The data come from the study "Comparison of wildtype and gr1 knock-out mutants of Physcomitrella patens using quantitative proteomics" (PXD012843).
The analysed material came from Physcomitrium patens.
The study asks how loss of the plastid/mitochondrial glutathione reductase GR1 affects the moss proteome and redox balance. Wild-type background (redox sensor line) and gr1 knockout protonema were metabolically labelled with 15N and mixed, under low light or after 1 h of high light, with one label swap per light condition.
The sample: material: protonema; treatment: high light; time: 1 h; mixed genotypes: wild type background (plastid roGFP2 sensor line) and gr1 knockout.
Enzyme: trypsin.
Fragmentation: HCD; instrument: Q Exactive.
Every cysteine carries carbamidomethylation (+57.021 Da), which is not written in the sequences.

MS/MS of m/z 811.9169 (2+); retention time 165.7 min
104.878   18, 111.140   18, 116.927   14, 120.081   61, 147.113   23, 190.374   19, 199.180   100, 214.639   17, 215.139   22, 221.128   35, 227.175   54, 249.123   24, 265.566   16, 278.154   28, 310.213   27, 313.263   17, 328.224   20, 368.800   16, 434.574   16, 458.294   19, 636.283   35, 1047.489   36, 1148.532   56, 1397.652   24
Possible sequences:
1) LLTFTGSGPIGWDMK - confident
Modified residues: none
Elemental formula: C75H115N17O21S
Monoisotopic mass: 1621.8174 Da
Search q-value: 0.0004
Neutral mass: 1621.819 Da
Fragment assignments:
| m/z | ion |
|---|---|
| 199.18 | a2 |
| 120.08 | Imm-F |
| 1148.53 | y11 |
| 227.18 | b2 |
| 1047.49 | y10 |
| 221.13 | internal TF-28 |
| 636.28 | y5 |
| 278.15 | y2 |
| 310.21 | b3-18 |
| 249.12 | internal TF |
| 147.11 | y1 |
| 215.14 | internal LT |
| 328.22 | b3 |